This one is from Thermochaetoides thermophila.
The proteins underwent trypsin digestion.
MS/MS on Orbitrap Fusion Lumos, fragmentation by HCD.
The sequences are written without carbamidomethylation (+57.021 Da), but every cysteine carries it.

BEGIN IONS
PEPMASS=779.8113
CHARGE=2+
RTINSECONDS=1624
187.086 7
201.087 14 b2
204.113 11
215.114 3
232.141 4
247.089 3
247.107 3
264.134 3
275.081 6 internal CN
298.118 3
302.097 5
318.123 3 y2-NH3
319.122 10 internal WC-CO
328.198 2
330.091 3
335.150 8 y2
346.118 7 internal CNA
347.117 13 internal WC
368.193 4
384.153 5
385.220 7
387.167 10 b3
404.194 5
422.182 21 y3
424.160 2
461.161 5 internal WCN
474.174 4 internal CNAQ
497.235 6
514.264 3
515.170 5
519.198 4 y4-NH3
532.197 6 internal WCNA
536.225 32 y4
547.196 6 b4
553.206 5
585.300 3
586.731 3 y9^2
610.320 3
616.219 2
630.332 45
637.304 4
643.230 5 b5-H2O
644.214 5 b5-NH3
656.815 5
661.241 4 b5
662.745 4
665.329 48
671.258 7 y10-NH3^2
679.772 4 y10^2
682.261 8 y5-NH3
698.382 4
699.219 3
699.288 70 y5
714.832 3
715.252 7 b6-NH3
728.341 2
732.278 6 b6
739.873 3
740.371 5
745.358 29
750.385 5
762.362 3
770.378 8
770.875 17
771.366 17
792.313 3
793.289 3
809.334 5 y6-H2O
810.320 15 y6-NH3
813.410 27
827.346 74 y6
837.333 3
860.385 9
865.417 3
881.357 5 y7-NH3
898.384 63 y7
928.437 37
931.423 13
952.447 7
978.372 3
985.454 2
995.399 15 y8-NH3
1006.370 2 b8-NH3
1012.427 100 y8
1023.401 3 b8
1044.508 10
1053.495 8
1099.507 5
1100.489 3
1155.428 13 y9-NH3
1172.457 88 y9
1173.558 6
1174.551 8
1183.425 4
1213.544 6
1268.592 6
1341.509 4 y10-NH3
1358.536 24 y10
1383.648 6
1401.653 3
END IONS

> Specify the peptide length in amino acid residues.
Number of residues: 12.

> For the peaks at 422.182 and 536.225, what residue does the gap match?
Taking the difference yields 114.043, in agreement with asparagine (N), residue mass 114.043.

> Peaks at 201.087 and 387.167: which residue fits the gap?
The two peaks differ by 186.080; this matches tryptophan (W), residue mass 186.079.

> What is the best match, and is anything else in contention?
AEWCNAQYNSCR
Certainty: 0.99
Other possibilities: none
Likely also present: QYSQTSDLGNYQR [z=2] - 637.304 -> y5, 750.385 -> y6, 865.417 -> y7, 952.447 -> y8, 1053.495 -> y9, 1268.592 -> y11